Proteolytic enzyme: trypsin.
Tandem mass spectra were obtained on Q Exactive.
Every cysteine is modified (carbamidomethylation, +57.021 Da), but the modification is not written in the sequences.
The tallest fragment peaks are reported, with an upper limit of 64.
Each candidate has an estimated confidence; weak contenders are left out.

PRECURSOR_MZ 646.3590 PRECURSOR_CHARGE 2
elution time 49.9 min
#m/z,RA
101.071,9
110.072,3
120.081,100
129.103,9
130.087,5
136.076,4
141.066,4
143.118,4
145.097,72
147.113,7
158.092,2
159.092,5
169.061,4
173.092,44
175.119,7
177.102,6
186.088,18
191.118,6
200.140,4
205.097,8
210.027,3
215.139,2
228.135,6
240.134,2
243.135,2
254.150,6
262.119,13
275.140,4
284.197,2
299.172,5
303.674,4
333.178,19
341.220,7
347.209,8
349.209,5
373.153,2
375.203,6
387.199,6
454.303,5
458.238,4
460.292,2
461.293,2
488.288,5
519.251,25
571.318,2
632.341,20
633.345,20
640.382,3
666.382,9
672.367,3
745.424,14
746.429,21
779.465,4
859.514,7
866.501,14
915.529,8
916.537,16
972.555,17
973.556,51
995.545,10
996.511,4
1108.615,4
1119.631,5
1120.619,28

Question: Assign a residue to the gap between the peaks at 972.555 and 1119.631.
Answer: Gap: 147.076 | Match: phenylalanine (F) | Residue mass: 147.068

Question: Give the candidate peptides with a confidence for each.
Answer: {"TAFGGLILWGEK": "firm"}

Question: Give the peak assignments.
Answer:
immonium F 120.081
y1-H2O+ 129.103
y1-NH3+ 130.087
a2+ 145.097
y1+ 147.113
immonium W 159.092
b2+ 173.092
internal-FG-CO 177.102
internal-FG 205.097
internal-GGL 228.135
internal-FGG 262.119
internal-GLI 284.197
y3+ 333.178
internal-GGLI 341.220
internal-WGE 373.153
internal-FGGL 375.203
y4+ 519.251
y5+ 632.341
y6+ 745.424
y8+ 915.529
y9+ 972.555
y10+ 1119.631
Further peaks fit a co-eluting peptide: ANLESLFGLTTK, 2+, precursor 647.36. Ions: b2+ 186.088, b3+ 299.172, y3+ 349.209, y6+ 666.382, y7+ 779.465, y8+ 866.501, y9+ 995.545